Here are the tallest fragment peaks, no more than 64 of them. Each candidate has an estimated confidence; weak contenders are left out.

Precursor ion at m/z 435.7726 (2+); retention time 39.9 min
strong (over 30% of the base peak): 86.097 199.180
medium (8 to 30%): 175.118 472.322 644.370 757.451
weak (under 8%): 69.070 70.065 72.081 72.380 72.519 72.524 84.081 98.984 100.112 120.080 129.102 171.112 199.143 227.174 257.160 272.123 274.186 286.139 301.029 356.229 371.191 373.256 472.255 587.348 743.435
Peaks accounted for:
mz,ion
175.12,y1+ +R
274.19,y2+ +V
373.26,y3+ +V
472.32,y4+ +V
587.35,y5+ +D
644.37,y6+ +G
757.45,y7+ +L
227.17,b2+ +IL
257.16,y2-NH3+
356.23,y3-NH3+
199.18,a2+
171.11,internal LG
199.14,internal VV
272.12,internal GDV
286.14,internal LGD
371.19,internal GDVV
72.08,imm(V)
86.10,imm(L/I)
Peptide call: ILGDVVVR
Confidence: very high, 99%
Runners-up: none
Modifications: none; Formula: C39H71N11O11; Matched intensity: 89%; Cleavages seen: 7 of 7; Protein: 2Fe-2S ferredoxin (fdx, A0A0K2GIL7); Protein positions: 86-93

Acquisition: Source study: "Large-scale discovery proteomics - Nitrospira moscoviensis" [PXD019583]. Origin (species): Nitrospira moscoviensis. Protease: trypsin. Note that the instrument was Q Exactive.